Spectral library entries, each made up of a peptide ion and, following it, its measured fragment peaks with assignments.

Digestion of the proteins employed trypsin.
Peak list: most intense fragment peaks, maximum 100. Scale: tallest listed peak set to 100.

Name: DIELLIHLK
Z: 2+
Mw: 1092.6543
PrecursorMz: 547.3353
m_z: [84.045,84.081,85.136,86.097,87.055,88.040,89.060,89.435,102.055,104.053,110.071,120.081,129.102,130.086,130.661,136.075,141.102,144.493,147.113,156.102,183.113,185.071,186.087,197.129,201.124,215.141,223.156,229.097,229.118,243.134,251.150,260.196,270.159,356.217,358.160,364.236,369.466,397.256,404.339,412.194,471.249,476.282,477.317,510.342,515.242,517.352,543.239,604.378,606.362,614.337,623.428,719.455,736.507,740.113,742.075,751.433,847.536,865.554,866.545,966.535]
rel: [4,7,1,56,5,4,1,1,6,2,16,16,4,2,1,2,2,1,6,4,4,5,2,2,100,4,2,2,26,4,15,6,2,2,9,7,1,14,1,1,5,2,5,8,2,2,7,4,4,1,9,1,11,1,1,1,3,13,7,1]
label: ["E-H2O immonium","K-NH3 immonium",null,"L/I immonium",null,"a1",null,null,"E immonium",null,"H immonium",null,"y1-H2O","y1-NH3",null,null,null,null,"y1",null,null,null,null,null,"a2","internal IE-CO","internal IH-CO",null,"b2","internal IE","internal IH","y2",null,"internal IEL","b3","internal LIH",null,"y3",null,null,"b4",null,"internal LLIH","y4",null,null,null,null,null,null,"y5",null,"y6",null,null,null,"y7-H2O","y7",null,null]
Posterior probability: 99%

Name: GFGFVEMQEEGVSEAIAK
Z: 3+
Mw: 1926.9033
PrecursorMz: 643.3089
m_z: [133.086,136.076,147.112,149.074,155.117,157.097,157.133,169.097,173.128,175.119,177.102,182.082,185.092,185.129,185.165,187.145,200.139,201.123,205.097,213.087,217.080,218.150,229.118,241.082,243.079,245.020,245.075,258.108,259.092,259.144,260.106,262.118,267.116,288.119,304.166,305.866,307.145,329.129,331.234,352.112,352.163,355.160,371.138,381.191,384.451,389.148,401.203,402.271,409.188,511.240,531.313,618.346,774.437,903.476,1032.524]
rel: [5,30,21,8,6,4,4,5,44,5,100,7,5,5,8,5,8,24,31,6,8,37,11,13,7,5,5,8,6,6,7,23,6,33,6,5,9,8,12,8,5,6,9,26,5,6,5,23,6,8,8,87,43,12,27]
label: [null,null,"y1",null,null,"internal GV","internal AI-CO",null,null,null,"a2",null,null,"internal AI",null,null,"y2-H2O","y2-NH3","b2",null,"internal SE","y2","internal VE","internal EE-H2O",null,null,null,"internal QE","internal EE",null,"internal MQ","b3",null,"internal SEA","internal GFV",null,null,null,"y3",null,"internal FGF",null,"internal EMQ-H2O","a4",null,"internal EMQ","internal SEAI","y4","b4",null,"y5","y6","y8","y9","y10"]
Posterior probability: 99%

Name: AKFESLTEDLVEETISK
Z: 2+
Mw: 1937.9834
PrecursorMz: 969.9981
m_z: [136.761,143.305,144.841,147.114,152.019,200.139,234.145,277.118,342.126,402.738,433.206,476.252,706.359,805.430,906.470,918.513,1263.622,1463.749,1740.859]
rel: [12,11,12,16,13,100,31,18,18,18,21,24,29,24,24,37,79,33,41]
label: [null,null,null,"y1",null,"b2","y2","internal FE",null,null,null,"b4","y6","y7","b8","y8","y11","y13",null]
Posterior probability: 99%